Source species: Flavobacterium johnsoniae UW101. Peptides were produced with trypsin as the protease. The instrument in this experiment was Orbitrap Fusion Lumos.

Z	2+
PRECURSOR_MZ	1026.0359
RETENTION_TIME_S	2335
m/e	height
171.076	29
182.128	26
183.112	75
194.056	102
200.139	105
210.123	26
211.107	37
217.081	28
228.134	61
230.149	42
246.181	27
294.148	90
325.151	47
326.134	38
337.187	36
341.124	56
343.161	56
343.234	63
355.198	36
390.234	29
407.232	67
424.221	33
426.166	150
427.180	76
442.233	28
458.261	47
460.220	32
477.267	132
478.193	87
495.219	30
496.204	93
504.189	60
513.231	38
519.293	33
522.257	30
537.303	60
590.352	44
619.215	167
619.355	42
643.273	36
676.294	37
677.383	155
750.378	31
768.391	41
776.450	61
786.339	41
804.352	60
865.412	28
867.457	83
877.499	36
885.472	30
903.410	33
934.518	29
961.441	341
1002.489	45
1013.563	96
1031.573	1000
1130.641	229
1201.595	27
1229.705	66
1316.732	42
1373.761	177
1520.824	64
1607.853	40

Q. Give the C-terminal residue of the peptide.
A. K = lysine.

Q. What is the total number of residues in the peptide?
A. 21 residues long.

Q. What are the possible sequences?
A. QVDTSFGSVVPGTVSISGSVK
How sure: almost certain
Could also be: none

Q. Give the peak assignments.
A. a2 at 200.139 | b2-18 at 210.123 | b2-17 at 211.107 | int(DT) at 217.081 | b2 at 228.134 | y2 at 246.181 | b3-18 at 325.151 | b3-17 at 326.134 | b3 at 343.161 | int(VPGT) at 355.198 | y4 at 390.234 | b4-17 at 427.180 | y5 at 477.267 | b5-18 at 513.231 | y6 at 590.352 | y7 at 677.383 | y8 at 776.450 | b8-18 at 804.352 | y9 at 877.499 | y10 at 934.518 | b10-18 at 1002.489 | y11-18 at 1013.563 | y11 at 1031.573 | y12 at 1130.641 | y13 at 1229.705 | y14 at 1316.732 | y15 at 1373.761 | y16 at 1520.824 | y17 at 1607.853

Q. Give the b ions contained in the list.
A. b2 and b3.